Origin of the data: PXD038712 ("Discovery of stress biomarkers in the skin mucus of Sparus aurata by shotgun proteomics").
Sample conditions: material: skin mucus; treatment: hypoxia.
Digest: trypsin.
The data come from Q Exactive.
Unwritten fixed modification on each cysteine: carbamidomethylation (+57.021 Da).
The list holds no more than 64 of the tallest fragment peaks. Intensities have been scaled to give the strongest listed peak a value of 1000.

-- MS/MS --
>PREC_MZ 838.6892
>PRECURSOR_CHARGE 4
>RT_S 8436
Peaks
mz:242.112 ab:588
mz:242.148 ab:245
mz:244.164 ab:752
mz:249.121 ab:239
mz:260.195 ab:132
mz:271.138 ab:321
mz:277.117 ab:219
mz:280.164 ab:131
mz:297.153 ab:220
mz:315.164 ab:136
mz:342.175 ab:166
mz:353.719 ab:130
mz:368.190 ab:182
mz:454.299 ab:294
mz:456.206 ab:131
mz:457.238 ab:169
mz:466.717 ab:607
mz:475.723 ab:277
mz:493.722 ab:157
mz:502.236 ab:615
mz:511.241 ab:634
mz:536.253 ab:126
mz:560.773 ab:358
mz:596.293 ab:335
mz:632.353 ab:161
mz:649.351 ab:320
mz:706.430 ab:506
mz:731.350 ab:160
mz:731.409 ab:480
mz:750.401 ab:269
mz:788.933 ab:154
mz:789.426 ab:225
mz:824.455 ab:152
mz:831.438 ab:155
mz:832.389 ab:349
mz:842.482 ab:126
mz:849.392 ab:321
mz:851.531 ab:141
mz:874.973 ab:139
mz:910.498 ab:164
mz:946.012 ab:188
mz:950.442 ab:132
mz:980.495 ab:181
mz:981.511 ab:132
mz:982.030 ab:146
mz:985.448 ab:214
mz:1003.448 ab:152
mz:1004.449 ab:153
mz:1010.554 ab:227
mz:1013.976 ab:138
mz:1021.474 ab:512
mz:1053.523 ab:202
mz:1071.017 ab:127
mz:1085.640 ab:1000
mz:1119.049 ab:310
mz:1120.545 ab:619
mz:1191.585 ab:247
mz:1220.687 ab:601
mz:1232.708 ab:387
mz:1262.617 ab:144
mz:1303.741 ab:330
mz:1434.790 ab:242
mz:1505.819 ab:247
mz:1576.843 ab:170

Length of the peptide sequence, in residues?
The peptide has 34 residues.

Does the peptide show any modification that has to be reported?
No.

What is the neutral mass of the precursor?
3350.728 Da; that is (m/z − 1.00728) times 4.

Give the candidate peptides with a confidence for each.
AAQHQANQTAVAAQAAATAAAMAFPHGVLQPLPK
ID confidence: 0.99

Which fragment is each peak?
y10: 1085.640
y2: 244.164
b10^2: 511.241
b11: 1120.545
b10-18^2: 502.236
b9-18^2: 466.717
b10: 1021.474
y11: 1232.708
b11^2: 560.773
b12^2: 596.293
y12: 1303.741
b3: 271.138
b8: 849.392
y4: 454.299
b9^2: 475.723
y14: 1505.819
b12: 1191.585
internal LQ: 242.148
y13: 1434.790
y19^2: 946.012
y15: 1576.843
internal AAQA: 342.175
y18^2: 910.498
y15^2: 788.933
b10-17: 1004.449
y16^2: 824.455
b13: 1262.617
y8: 851.531
y17^2: 874.973
internal AAAT: 315.164
b9: 950.442
b5: 536.253

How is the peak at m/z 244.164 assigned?
m/z 244.164 is assigned as y2, that is, the last 2 residues (PK), charge 1+.

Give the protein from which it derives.
Muscleblind-like splicing regulator 2 (MBNL2, A0A671WSV9), residues 247 to 280.

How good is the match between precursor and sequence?
-0.9 ppm, based on a calculated m/z of 838.6899.